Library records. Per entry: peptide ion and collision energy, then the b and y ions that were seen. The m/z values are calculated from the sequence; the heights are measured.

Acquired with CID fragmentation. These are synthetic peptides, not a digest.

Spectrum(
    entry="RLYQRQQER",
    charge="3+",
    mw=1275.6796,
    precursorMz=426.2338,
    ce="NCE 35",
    msms={135.600: (61, "b2²⁺"), 175.119: (596, "y1"), 216.614: (20, "y3²⁺"), 270.192: (161, "b2"), 304.162: (101, "y2"), 358.694: (91, "y5²⁺"), 359.211: (323, "b5²⁺"), 432.220: (192, "y3"), 433.256: (222, "b3"), 487.270: (242, "b7²⁺"), 504.254: (353, "y7²⁺"), 551.791: (818, "b8²⁺"), 560.279: (999, "y4"), 561.314: (797, "b4"), 717.415: (40, "b5")}
)

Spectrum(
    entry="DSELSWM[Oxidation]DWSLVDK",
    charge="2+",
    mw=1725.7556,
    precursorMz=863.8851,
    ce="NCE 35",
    msms={262.140: (130, "y2"), 332.109: (110, "b3"), 361.208: (160, "y3"), 445.193: (140, "b4"), 474.292: (140, "y4"), 532.225: (110, "b5"), 561.324: (400, "y5"), 598.276: (30, "y9²⁺"), 641.792: (30, "y10²⁺"), 698.334: (240, "y11²⁺"), 718.304: (80, "b6"), 747.404: (190, "y6"), 762.856: (140, "y12²⁺"), 806.372: (50, "y13²⁺"), 980.367: (70, "b8"), 1009.466: (519, "y8"), 1166.446: (200, "b9"), 1195.545: (629, "y9"), 1253.478: (90, "b10"), 1282.577: (999, "y10"), 1366.562: (110, "b11"), 1395.661: (150, "y11"), 1465.630: (330, "b12"), 1580.657: (70, "b13")}
)

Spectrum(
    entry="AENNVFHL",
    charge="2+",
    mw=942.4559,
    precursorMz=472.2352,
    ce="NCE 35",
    msms={201.087: (350, "b2"), 269.161: (160, "y2"), 315.130: (50, "b3"), 372.195: (120, "y6²⁺"), 406.688: (140, "b7²⁺"), 416.229: (809, "y3"), 429.173: (110, "b4"), 436.717: (90, "y7²⁺"), 515.298: (220, "y4"), 528.241: (300, "b5"), 629.341: (170, "y5"), 675.310: (40, "b6"), 743.383: (999, "y6"), 812.369: (40, "b7")}
)

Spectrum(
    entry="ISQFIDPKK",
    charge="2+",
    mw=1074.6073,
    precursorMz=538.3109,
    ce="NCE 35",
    msms={201.123: (50, "b2"), 244.147: (10, "y4²⁺"), 275.208: (10, "y2"), 329.182: (70, "b3"), 372.261: (999, "y3"), 374.224: (20, "y6²⁺"), 438.253: (210, "y7²⁺"), 476.250: (180, "b4"), 481.769: (539, "y8²⁺"), 487.287: (340, "y4"), 589.334: (120, "b5"), 600.372: (320, "y5"), 704.361: (579, "b6"), 747.440: (609, "y6"), 875.499: (210, "y7"), 929.509: (80, "b8"), 962.531: (180, "y8")}
)

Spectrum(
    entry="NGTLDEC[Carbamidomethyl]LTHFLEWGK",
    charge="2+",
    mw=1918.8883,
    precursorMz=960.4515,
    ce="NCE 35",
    msms={386.203: (42, "b4"), 390.214: (255, "y3"), 501.230: (149, "b5"), 519.256: (213, "y4"), 565.803: (42, "y9²⁺"), 571.251: (64, "b10²⁺"), 630.273: (42, "b6"), 632.340: (170, "y5"), 644.785: (42, "b11²⁺"), 645.819: (64, "y10²⁺"), 701.327: (106, "b12²⁺"), 710.340: (64, "y11²⁺"), 765.848: (106, "b13²⁺"), 767.853: (191, "y12²⁺"), 779.409: (340, "y6"), 790.304: (106, "b7"), 824.395: (850, "y13²⁺"), 858.888: (64, "b14²⁺"), 874.919: (85, "y14²⁺"), 887.399: (276, "b15²⁺"), 903.388: (340, "b8"), 916.468: (999, "y7"), 1004.435: (128, "b9"), 1017.515: (404, "y8"), 1130.599: (170, "y9"), 1141.494: (170, "b10"), 1288.563: (298, "b11"), 1290.630: (276, "y10"), 1401.647: (361, "b12"), 1419.673: (298, "y11"), 1530.689: (425, "b13"), 1534.699: (255, "y12"), 1647.784: (85, "y13"), 1716.769: (213, "b14"), 1773.790: (64, "b15")}
)